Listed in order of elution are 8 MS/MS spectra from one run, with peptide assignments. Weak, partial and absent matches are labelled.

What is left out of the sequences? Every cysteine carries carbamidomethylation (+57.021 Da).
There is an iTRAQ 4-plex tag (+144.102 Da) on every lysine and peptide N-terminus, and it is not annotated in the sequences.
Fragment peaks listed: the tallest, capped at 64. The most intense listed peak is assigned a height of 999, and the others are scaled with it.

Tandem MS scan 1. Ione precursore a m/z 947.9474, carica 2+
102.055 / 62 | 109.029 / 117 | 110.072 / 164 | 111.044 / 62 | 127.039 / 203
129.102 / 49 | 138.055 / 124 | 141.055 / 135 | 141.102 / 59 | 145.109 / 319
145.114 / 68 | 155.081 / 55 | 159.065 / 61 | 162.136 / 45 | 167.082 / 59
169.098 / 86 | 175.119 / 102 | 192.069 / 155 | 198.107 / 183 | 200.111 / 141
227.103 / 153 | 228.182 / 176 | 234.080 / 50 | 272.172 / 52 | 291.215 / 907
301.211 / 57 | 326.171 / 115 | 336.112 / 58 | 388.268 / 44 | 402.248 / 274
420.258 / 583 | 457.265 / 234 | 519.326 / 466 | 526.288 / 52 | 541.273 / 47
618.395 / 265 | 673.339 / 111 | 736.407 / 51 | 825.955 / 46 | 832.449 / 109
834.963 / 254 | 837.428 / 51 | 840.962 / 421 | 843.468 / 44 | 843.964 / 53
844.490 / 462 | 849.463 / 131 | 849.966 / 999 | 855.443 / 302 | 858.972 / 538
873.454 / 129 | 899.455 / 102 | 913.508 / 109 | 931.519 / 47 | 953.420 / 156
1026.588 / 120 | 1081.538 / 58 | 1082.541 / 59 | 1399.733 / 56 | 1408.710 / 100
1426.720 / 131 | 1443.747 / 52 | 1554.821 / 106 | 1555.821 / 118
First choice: RSS[Phospho]SELS[Phospho]PEVVEK (about even); or RS[Phospho]SSELS[Phospho]PEVVEK (less likely)
The fragments leave the site open.
Labelled peaks (top candidate):
102.055 / 62 = immonium E | 109.029 / 117 = none | 110.072 / 164 = none | 111.044 / 62 = none | 127.039 / 203 = none
129.102 / 49 = none | 138.055 / 124 = none | 141.055 / 135 = none | 141.102 / 59 = none | 145.109 / 319 = intact tag
145.114 / 68 = none | 155.081 / 55 = none | 159.065 / 61 = none | 162.136 / 45 = none | 167.082 / 59 = none
169.098 / 86 = none | 175.119 / 102 = none | 192.069 / 155 = none | 198.107 / 183 = none | 200.111 / 141 = none
227.103 / 153 = none | 228.182 / 176 = none | 234.080 / 50 = none | 272.172 / 52 = none | 291.215 / 907 = y1
301.211 / 57 = b1 | 326.171 / 115 = internal PEV | 336.112 / 58 = none | 388.268 / 44 = none | 402.248 / 274 = y2-H2O
420.258 / 583 = y2 | 457.265 / 234 = b3-H3PO4 | 519.326 / 466 = y3 | 526.288 / 52 = none | 541.273 / 47 = none
618.395 / 265 = y4 | 673.339 / 111 = b5-H3PO4 | 736.407 / 51 = none | 825.955 / 46 = none | 832.449 / 109 = none
834.963 / 254 = none | 837.428 / 51 = none | 840.962 / 421 = none | 843.468 / 44 = none | 843.964 / 53 = none
844.490 / 462 = y6 | 849.463 / 131 = none | 849.966 / 999 = none | 855.443 / 302 = none | 858.972 / 538 = none
873.454 / 129 = none | 899.455 / 102 = none | 913.508 / 109 = y7-H3PO4 | 931.519 / 47 = none | 953.420 / 156 = b7-H3PO4
1026.588 / 120 = y8-H3PO4 | 1081.538 / 58 = none | 1082.541 / 59 = none | 1399.733 / 56 = none | 1408.710 / 100 = none
1426.720 / 131 = none | 1443.747 / 52 = none | 1554.821 / 106 = none | 1555.821 / 118 = none

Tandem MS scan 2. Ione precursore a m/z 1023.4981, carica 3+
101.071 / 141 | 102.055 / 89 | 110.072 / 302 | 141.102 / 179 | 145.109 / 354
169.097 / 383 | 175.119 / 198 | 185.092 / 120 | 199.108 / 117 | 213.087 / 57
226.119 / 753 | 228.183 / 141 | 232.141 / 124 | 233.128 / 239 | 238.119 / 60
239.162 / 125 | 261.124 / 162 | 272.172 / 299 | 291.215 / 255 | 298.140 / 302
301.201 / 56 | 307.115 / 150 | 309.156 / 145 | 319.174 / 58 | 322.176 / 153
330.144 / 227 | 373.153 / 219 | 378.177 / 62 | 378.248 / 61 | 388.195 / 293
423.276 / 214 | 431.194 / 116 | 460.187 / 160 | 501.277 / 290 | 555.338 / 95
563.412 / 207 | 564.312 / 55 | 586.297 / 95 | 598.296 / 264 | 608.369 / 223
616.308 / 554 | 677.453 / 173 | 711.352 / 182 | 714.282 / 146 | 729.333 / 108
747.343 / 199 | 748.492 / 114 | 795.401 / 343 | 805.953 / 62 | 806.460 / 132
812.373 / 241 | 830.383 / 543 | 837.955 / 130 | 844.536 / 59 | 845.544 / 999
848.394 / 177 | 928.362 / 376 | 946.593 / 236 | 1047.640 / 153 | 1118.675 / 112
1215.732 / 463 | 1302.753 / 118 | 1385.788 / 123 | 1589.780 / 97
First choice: SSS[Phospho]LDMTPYSTPQM[Oxidation]SPATTPANKK (highly likely)
Labelled peaks:
101.071 / 141 = immonium Q | 102.055 / 89 = none | 110.072 / 302 = none | 141.102 / 179 = internal PA-CO | 145.109 / 354 = intact tag
169.097 / 383 = internal PA | 175.119 / 198 = none | 185.092 / 120 = internal SP | 199.108 / 117 = internal TP | 213.087 / 57 = none
226.119 / 753 = internal PQ | 228.183 / 141 = none | 232.141 / 124 = b1 | 233.128 / 239 = internal PY-CO | 238.119 / 60 = none
239.162 / 125 = none | 261.124 / 162 = internal PY | 272.172 / 299 = none | 291.215 / 255 = y1 | 298.140 / 302 = none
301.201 / 56 = none | 307.115 / 150 = none | 309.156 / 145 = none | 319.174 / 58 = b2 | 322.176 / 153 = none
330.144 / 227 = none | 373.153 / 219 = internal PQM[Oxidation] | 378.177 / 62 = none | 378.248 / 61 = none | 388.195 / 293 = b3-H3PO4
423.276 / 214 = y5 2+ | 431.194 / 116 = none | 460.187 / 160 = internal PQM[Oxidation]S | 501.277 / 290 = b4-H3PO4 | 555.338 / 95 = internal PANK
563.412 / 207 = y2 | 564.312 / 55 = none | 586.297 / 95 = none | 598.296 / 264 = none | 608.369 / 223 = y9 2+
616.308 / 554 = b5-H3PO4 | 677.453 / 173 = y3 | 711.352 / 182 = none | 714.282 / 146 = b5 | 729.333 / 108 = none
747.343 / 199 = b6-H3PO4 | 748.492 / 114 = y4 | 795.401 / 343 = none | 805.953 / 62 = y13-CH4SO 2+ | 806.460 / 132 = none
812.373 / 241 = none | 830.383 / 543 = none | 837.955 / 130 = y13 2+ | 844.536 / 59 = none | 845.544 / 999 = y5
848.394 / 177 = b7-H3PO4 | 928.362 / 376 = b7-H2O | 946.593 / 236 = y6 | 1047.640 / 153 = y7 | 1118.675 / 112 = y8
1215.732 / 463 = y9 | 1302.753 / 118 = y10 | 1385.788 / 123 = none | 1589.780 / 97 = none

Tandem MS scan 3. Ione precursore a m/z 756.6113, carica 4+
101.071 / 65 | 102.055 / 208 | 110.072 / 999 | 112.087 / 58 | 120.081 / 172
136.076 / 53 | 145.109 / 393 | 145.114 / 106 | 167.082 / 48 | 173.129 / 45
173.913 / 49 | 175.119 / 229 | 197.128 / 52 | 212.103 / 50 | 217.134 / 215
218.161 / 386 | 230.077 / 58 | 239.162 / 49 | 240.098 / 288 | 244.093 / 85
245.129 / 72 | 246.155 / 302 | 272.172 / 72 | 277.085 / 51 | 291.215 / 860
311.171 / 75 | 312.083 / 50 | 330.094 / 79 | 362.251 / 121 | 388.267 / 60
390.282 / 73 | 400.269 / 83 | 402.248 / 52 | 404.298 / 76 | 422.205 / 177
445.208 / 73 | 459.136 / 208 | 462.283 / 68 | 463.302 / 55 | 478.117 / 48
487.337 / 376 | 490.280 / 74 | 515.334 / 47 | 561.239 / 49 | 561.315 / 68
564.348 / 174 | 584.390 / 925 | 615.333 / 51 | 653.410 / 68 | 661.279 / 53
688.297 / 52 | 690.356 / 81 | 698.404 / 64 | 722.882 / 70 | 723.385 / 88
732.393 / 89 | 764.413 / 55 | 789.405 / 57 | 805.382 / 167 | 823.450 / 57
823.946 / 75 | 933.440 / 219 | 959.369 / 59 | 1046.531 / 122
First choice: TPFAEDQLHTVPERS[Phospho]PENS[Phospho]PPVK (more likely than not); or TPFAEDQLHT[Phospho]VPERSPENS[Phospho]PPVK (less likely); or TPFAEDQLHT[Phospho]VPERS[Phospho]PENSPPVK (less likely)
The fragments leave the site open.
Labelled peaks (top candidate):
101.071 / 65 = immonium Q | 102.055 / 208 = immonium E | 110.072 / 999 = immonium H | 112.087 / 58 = immonium R-NH3 | 120.081 / 172 = immonium F
136.076 / 53 = none | 145.109 / 393 = intact tag | 145.114 / 106 = none | 167.082 / 48 = none | 173.129 / 45 = none
173.913 / 49 = none | 175.119 / 229 = none | 197.128 / 52 = internal VP | 212.103 / 50 = none | 217.134 / 215 = internal PF-CO
218.161 / 386 = a1 | 230.077 / 58 = none | 239.162 / 49 = none | 240.098 / 288 = none | 244.093 / 85 = internal DQ
245.129 / 72 = internal PF | 246.155 / 302 = b1 | 272.172 / 72 = none | 277.085 / 51 = none | 291.215 / 860 = y1
311.171 / 75 = none | 312.083 / 50 = none | 330.094 / 79 = none | 362.251 / 121 = none | 388.267 / 60 = none
390.282 / 73 = y2 | 400.269 / 83 = none | 402.248 / 52 = none | 404.298 / 76 = none | 422.205 / 177 = none
445.208 / 73 = internal PFAE | 459.136 / 208 = none | 462.283 / 68 = a3 | 463.302 / 55 = none | 478.117 / 48 = none
487.337 / 376 = y3 | 490.280 / 74 = b3 | 515.334 / 47 = none | 561.239 / 49 = none | 561.315 / 68 = b4
564.348 / 174 = none | 584.390 / 925 = y4 | 615.333 / 51 = none | 653.410 / 68 = y5-H3PO4 | 661.279 / 53 = none
688.297 / 52 = internal PFAEDQ | 690.356 / 81 = b5 | 698.404 / 64 = none | 722.882 / 70 = none | 723.385 / 88 = none
732.393 / 89 = none | 764.413 / 55 = none | 789.405 / 57 = none | 805.382 / 167 = b6 | 823.450 / 57 = none
823.946 / 75 = none | 933.440 / 219 = b7 | 959.369 / 59 = none | 1046.531 / 122 = b8

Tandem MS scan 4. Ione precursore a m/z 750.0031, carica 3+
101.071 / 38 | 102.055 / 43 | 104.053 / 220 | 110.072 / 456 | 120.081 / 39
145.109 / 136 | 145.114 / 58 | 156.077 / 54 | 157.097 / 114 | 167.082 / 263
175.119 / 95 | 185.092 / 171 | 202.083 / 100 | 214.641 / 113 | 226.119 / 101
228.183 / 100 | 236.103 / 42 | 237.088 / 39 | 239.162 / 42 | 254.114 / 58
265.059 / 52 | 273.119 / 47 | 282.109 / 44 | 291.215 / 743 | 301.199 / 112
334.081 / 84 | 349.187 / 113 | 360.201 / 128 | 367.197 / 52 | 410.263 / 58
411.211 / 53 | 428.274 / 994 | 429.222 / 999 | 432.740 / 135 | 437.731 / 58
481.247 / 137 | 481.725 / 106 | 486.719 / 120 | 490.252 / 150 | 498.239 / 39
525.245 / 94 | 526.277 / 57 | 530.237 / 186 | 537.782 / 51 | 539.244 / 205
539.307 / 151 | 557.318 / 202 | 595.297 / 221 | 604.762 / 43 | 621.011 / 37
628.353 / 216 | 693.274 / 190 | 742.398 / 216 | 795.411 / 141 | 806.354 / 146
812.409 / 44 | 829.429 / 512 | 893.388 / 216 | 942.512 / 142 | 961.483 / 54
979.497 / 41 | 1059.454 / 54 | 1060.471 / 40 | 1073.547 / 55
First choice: TNS[Phospho]PS[Phospho]ISPSMLSNAEHK (more likely than not); or TNS[Phospho]PSIS[Phospho]PSMLSNAEHK (less likely)
The fragments leave the site open.
Labelled peaks (top candidate):
101.071 / 38 = none | 102.055 / 43 = immonium E | 104.053 / 220 = immonium M | 110.072 / 456 = immonium H | 120.081 / 39 = none
145.109 / 136 = intact tag | 145.114 / 58 = none | 156.077 / 54 = none | 157.097 / 114 = internal SP-CO | 167.082 / 263 = internal SP-H2O
175.119 / 95 = none | 185.092 / 171 = internal SP | 202.083 / 100 = internal SN | 214.641 / 113 = y2 2+ | 226.119 / 101 = none
228.183 / 100 = none | 236.103 / 42 = none | 237.088 / 39 = none | 239.162 / 42 = none | 254.114 / 58 = none
265.059 / 52 = internal S[Phospho]P | 273.119 / 47 = internal SNA | 282.109 / 44 = none | 291.215 / 743 = y1 | 301.199 / 112 = none
334.081 / 84 = none | 349.187 / 113 = none | 360.201 / 128 = b2 | 367.197 / 52 = none | 410.263 / 58 = y2-H2O
411.211 / 53 = none | 428.274 / 994 = y2 | 429.222 / 999 = b3-H3PO4 | 432.740 / 135 = none | 437.731 / 58 = none
481.247 / 137 = none | 481.725 / 106 = none | 486.719 / 120 = none | 490.252 / 150 = none | 498.239 / 39 = none
525.245 / 94 = none | 526.277 / 57 = b4-H3PO4 | 530.237 / 186 = none | 537.782 / 51 = none | 539.244 / 205 = none
539.307 / 151 = y3-H2O | 557.318 / 202 = y3 | 595.297 / 221 = none | 604.762 / 43 = none | 621.011 / 37 = none
628.353 / 216 = y4 | 693.274 / 190 = b5-H3PO4 | 742.398 / 216 = y5 | 795.411 / 141 = none | 806.354 / 146 = b6-H3PO4
812.409 / 44 = y6-NH3 | 829.429 / 512 = y6 | 893.388 / 216 = b7-H3PO4 | 942.512 / 142 = y7 | 961.483 / 54 = none
979.497 / 41 = none | 1059.454 / 54 = none | 1060.471 / 40 = none | 1073.547 / 55 = y8

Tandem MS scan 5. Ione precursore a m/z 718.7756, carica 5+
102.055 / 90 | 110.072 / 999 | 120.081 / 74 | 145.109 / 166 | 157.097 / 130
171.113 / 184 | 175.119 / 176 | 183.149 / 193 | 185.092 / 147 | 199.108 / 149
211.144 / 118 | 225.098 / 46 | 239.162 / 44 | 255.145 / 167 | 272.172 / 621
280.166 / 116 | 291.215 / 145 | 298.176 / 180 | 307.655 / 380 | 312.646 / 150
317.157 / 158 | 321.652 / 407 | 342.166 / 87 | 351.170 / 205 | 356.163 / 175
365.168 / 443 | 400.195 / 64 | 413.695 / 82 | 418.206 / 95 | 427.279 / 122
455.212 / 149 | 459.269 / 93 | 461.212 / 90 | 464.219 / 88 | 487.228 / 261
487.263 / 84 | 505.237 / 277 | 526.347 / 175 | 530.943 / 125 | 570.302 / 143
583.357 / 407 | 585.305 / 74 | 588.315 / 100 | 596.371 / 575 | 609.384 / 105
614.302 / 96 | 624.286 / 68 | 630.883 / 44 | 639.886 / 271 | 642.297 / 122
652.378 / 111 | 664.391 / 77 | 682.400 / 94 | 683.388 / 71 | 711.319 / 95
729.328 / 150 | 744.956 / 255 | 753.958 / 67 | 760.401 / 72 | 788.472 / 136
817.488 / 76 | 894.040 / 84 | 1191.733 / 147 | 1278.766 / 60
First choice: GDTSHSPT[Phospho]PGKVSSPLSPLSPGIKS[Phospho]PTIPR (about even); or GDTSHSPTPGKVSS[Phospho]PLSPLSPGIKS[Phospho]PTIPR (less likely); or GDTSHSPTPGKVS[Phospho]SPLSPLSPGIKS[Phospho]PTIPR (less likely); or GDTSHSPTPGKVSSPLS[Phospho]PLSPGIKS[Phospho]PTIPR (less likely)
The fragments leave the site open.
Labelled peaks (top candidate):
102.055 / 90 = none | 110.072 / 999 = immonium H | 120.081 / 74 = none | 145.109 / 166 = intact tag | 157.097 / 130 = internal SP-CO
171.113 / 184 = internal GI | 175.119 / 176 = y1 | 183.149 / 193 = internal PL-CO | 185.092 / 147 = internal SP | 199.108 / 149 = internal PT
211.144 / 118 = internal PL | 225.098 / 46 = internal SH | 239.162 / 44 = none | 255.145 / 167 = y2-NH3 | 272.172 / 621 = y2
280.166 / 116 = internal SPL-H2O | 291.215 / 145 = none | 298.176 / 180 = internal SPL | 307.655 / 380 = none | 312.646 / 150 = b5-H2O 2+
317.157 / 158 = b2 | 321.652 / 407 = b5 2+ | 342.166 / 87 = none | 351.170 / 205 = none | 356.163 / 175 = b6-H2O 2+
365.168 / 443 = b6 2+ | 400.195 / 64 = b3-H2O | 413.695 / 82 = b7 2+ | 418.206 / 95 = b3 | 427.279 / 122 = internal PGK
455.212 / 149 = b8-H3PO4 2+ | 459.269 / 93 = none | 461.212 / 90 = none | 464.219 / 88 = none | 487.228 / 261 = b4-H2O
487.263 / 84 = none | 505.237 / 277 = b4 | 526.347 / 175 = internal PGKV | 530.943 / 125 = none | 570.302 / 143 = none
583.357 / 407 = y5 | 585.305 / 74 = none | 588.315 / 100 = y9-NH3 2+ | 596.371 / 575 = y10-H3PO4 2+ | 609.384 / 105 = none
614.302 / 96 = a5 | 624.286 / 68 = b5-H2O | 630.883 / 44 = none | 639.886 / 271 = y11-H3PO4 2+ | 642.297 / 122 = b5
652.378 / 111 = y6-H3PO4 | 664.391 / 77 = none | 682.400 / 94 = none | 683.388 / 71 = none | 711.319 / 95 = b6-H2O
729.328 / 150 = b6 | 744.956 / 255 = y13-H3PO4 2+ | 753.958 / 67 = none | 760.401 / 72 = none | 788.472 / 136 = y14-H3PO4 2+
817.488 / 76 = none | 894.040 / 84 = none | 1191.733 / 147 = y10-H3PO4 | 1278.766 / 60 = y11-H3PO4

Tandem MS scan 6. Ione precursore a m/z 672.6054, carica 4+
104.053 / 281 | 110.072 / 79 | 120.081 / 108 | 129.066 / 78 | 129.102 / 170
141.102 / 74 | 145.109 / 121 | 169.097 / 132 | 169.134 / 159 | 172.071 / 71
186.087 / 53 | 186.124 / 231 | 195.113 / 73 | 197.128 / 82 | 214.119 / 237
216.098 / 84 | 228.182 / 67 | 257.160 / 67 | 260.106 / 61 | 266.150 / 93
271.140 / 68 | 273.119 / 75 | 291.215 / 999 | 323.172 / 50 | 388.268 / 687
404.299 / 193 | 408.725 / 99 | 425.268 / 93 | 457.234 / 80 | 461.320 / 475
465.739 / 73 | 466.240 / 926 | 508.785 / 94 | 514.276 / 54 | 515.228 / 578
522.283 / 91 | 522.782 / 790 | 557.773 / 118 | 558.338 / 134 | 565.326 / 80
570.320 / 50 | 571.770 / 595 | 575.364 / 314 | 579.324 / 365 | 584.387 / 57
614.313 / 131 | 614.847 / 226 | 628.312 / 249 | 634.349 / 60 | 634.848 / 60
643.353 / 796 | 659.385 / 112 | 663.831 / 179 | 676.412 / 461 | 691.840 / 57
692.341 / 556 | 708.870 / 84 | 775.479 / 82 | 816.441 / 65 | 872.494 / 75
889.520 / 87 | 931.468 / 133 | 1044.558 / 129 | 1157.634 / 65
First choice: T[Phospho]KSNDDLLAGMAGGVNVTNGIK (about even); or TKS[Phospho]NDDLLAGMAGGVNVTNGIK (less likely)
The fragments leave the site open.
Labelled peaks (top candidate):
104.053 / 281 = immonium M | 110.072 / 79 = none | 120.081 / 108 = none | 129.066 / 78 = internal AG | 129.102 / 170 = none
141.102 / 74 = none | 145.109 / 121 = intact tag | 169.097 / 132 = none | 169.134 / 159 = none | 172.071 / 71 = internal NG
186.087 / 53 = internal AGG | 186.124 / 231 = internal VN-CO | 195.113 / 73 = none | 197.128 / 82 = none | 214.119 / 237 = internal VN
216.098 / 84 = internal TN | 228.182 / 67 = none | 257.160 / 67 = none | 260.106 / 61 = internal AGM | 266.150 / 93 = none
271.140 / 68 = internal GVN | 273.119 / 75 = internal TNG | 291.215 / 999 = y1 | 323.172 / 50 = none | 388.268 / 687 = none
404.299 / 193 = y2 | 408.725 / 99 = b5-H3PO4 2+ | 425.268 / 93 = none | 457.234 / 80 = none | 461.320 / 475 = y3
465.739 / 73 = none | 466.240 / 926 = b6-H3PO4 2+ | 508.785 / 94 = none | 514.276 / 54 = none | 515.228 / 578 = b6 2+
522.283 / 91 = none | 522.782 / 790 = b7-H3PO4 2+ | 557.773 / 118 = none | 558.338 / 134 = y4-NH3 | 565.326 / 80 = none
570.320 / 50 = a2 | 571.770 / 595 = b7 2+ | 575.364 / 314 = y4 | 579.324 / 365 = b8-H3PO4 2+ | 584.387 / 57 = none
614.313 / 131 = none | 614.847 / 226 = b9-H3PO4 2+ | 628.312 / 249 = b8 2+ | 634.349 / 60 = none | 634.848 / 60 = none
643.353 / 796 = b10-H3PO4 2+ | 659.385 / 112 = y5-NH3 | 663.831 / 179 = b9 2+ | 676.412 / 461 = y5 | 691.840 / 57 = none
692.341 / 556 = b10 2+ | 708.870 / 84 = b11-H3PO4 2+ | 775.479 / 82 = y6 | 816.441 / 65 = b5-H3PO4 | 872.494 / 75 = y7-NH3
889.520 / 87 = y7 | 931.468 / 133 = b6-H3PO4 | 1044.558 / 129 = b7-H3PO4 | 1157.634 / 65 = b8-H3PO4

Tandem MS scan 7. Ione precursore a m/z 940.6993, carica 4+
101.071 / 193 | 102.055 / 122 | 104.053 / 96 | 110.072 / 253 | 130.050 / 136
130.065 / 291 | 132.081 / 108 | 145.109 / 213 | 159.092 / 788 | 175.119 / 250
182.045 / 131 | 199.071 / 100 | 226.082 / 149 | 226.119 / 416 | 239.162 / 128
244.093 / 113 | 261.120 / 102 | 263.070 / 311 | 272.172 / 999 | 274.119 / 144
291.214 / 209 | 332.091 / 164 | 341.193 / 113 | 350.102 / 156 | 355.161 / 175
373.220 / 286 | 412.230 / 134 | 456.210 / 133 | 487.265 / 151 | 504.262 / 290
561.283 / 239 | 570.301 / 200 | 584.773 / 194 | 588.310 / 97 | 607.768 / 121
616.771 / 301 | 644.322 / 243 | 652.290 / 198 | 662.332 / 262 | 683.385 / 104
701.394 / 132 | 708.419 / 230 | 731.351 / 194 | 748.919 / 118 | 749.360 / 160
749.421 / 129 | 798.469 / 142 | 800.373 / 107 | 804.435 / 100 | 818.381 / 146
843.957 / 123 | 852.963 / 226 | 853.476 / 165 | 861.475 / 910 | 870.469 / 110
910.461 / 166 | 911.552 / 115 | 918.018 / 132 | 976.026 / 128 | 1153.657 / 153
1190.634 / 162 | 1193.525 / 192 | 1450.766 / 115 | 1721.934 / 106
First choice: VEMGTSSQNDVDM[Oxidation]SWIPQETLNQINKAS[Phospho]PR (almost certain)
Labelled peaks:
101.071 / 193 = immonium Q | 102.055 / 122 = immonium E | 104.053 / 96 = immonium M | 110.072 / 253 = none | 130.050 / 136 = none
130.065 / 291 = none | 132.081 / 108 = none | 145.109 / 213 = intact tag | 159.092 / 788 = immonium W | 175.119 / 250 = y1
182.045 / 131 = none | 199.071 / 100 = none | 226.082 / 149 = none | 226.119 / 416 = internal PQ | 239.162 / 128 = none
244.093 / 113 = none | 261.120 / 102 = none | 263.070 / 311 = internal DM[Oxidation] | 272.172 / 999 = y2 | 274.119 / 144 = internal SW
291.214 / 209 = none | 332.091 / 164 = internal DM[Oxidation]S-H2O | 341.193 / 113 = y3-H3PO4 | 350.102 / 156 = internal DM[Oxidation]S | 355.161 / 175 = internal PQE
373.220 / 286 = b2 | 412.230 / 134 = y4-H3PO4 | 456.210 / 133 = internal PQET | 487.265 / 151 = none | 504.262 / 290 = b3
561.283 / 239 = b4 | 570.301 / 200 = none | 584.773 / 194 = none | 588.310 / 97 = none | 607.768 / 121 = none
616.771 / 301 = none | 644.322 / 243 = b5-H2O | 652.290 / 198 = none | 662.332 / 262 = b5 | 683.385 / 104 = none
701.394 / 132 = none | 708.419 / 230 = none | 731.351 / 194 = b6-H2O | 748.919 / 118 = y12-H3PO4 2+ | 749.360 / 160 = b6
749.421 / 129 = y12-H3PO4 2+ iso1 | 798.469 / 142 = y6-H3PO4 | 800.373 / 107 = none | 804.435 / 100 = none | 818.381 / 146 = b7-H2O
843.957 / 123 = none | 852.963 / 226 = none | 853.476 / 165 = none | 861.475 / 910 = y14-H3PO4 2+ | 870.469 / 110 = none
910.461 / 166 = y14 2+ | 911.552 / 115 = y7-H3PO4 | 918.018 / 132 = y15-H3PO4 2+ | 976.026 / 128 = none | 1153.657 / 153 = y9-H3PO4
1190.634 / 162 = none | 1193.525 / 192 = b10 | 1450.766 / 115 = none | 1721.934 / 106 = y14-H3PO4

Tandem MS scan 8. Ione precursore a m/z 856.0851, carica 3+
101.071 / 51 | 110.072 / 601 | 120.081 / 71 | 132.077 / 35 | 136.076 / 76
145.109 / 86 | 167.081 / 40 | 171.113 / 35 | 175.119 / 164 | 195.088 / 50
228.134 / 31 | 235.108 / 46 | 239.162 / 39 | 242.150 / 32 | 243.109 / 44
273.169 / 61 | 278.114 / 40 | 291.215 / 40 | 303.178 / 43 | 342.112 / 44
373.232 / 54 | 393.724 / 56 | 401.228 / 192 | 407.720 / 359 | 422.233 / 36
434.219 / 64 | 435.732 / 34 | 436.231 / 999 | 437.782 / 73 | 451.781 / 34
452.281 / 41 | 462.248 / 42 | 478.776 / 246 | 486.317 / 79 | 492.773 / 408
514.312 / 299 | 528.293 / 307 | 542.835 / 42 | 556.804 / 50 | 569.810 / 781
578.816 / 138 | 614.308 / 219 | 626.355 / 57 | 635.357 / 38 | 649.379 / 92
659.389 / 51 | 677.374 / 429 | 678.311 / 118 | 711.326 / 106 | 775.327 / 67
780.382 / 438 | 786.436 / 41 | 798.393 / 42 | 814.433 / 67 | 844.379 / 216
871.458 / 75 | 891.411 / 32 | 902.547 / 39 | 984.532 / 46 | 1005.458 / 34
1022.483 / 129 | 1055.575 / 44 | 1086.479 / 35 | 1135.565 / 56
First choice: QGAIYHGLATLLNQPS[Phospho]PM[Oxidation]MQR (highly likely)
Labelled peaks:
101.071 / 51 = immonium Q | 110.072 / 601 = immonium H | 120.081 / 71 = none | 132.077 / 35 = none | 136.076 / 76 = immonium Y
145.109 / 86 = intact tag | 167.081 / 40 = none | 171.113 / 35 = internal GL | 175.119 / 164 = y1 | 195.088 / 50 = internal HG
228.134 / 31 = internal LN | 235.108 / 46 = none | 239.162 / 39 = none | 242.150 / 32 = internal GAI | 243.109 / 44 = internal NQ
273.169 / 61 = b1 | 278.114 / 40 = none | 291.215 / 40 = none | 303.178 / 43 = y2 | 342.112 / 44 = none
373.232 / 54 = a3 | 393.724 / 56 = none | 401.228 / 192 = b3 | 407.720 / 359 = b6 2+ | 422.233 / 36 = none
434.219 / 64 = y3 | 435.732 / 34 = none | 436.231 / 999 = b7 2+ | 437.782 / 73 = none | 451.781 / 34 = none
452.281 / 41 = none | 462.248 / 42 = none | 478.776 / 246 = none | 486.317 / 79 = a4 | 492.773 / 408 = b8 2+
514.312 / 299 = b4 | 528.293 / 307 = b9 2+ | 542.835 / 42 = none | 556.804 / 50 = none | 569.810 / 781 = b10-H2O 2+
578.816 / 138 = b10 2+ | 614.308 / 219 = y5-CH4SO | 626.355 / 57 = b11-H2O 2+ | 635.357 / 38 = b11 2+ | 649.379 / 92 = a5
659.389 / 51 = none | 677.374 / 429 = b5 | 678.311 / 118 = y5 | 711.326 / 106 = none | 775.327 / 67 = none
780.382 / 438 = none | 786.436 / 41 = a6 | 798.393 / 42 = none | 814.433 / 67 = b6 | 844.379 / 216 = y7-H3PO4
871.458 / 75 = b7 | 891.411 / 32 = none | 902.547 / 39 = none | 984.532 / 46 = b8 | 1005.458 / 34 = none
1022.483 / 129 = none | 1055.575 / 44 = b9 | 1086.479 / 35 = y9-H3PO4 | 1135.565 / 56 = none

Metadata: Organism: Mus musculus. Sample conditions: material: primary astrocytes; extract: singly phosphorylated peptides; fraction: 2. Peptides were produced with trypsin as the protease. Acquisition instrument: Q Exactive.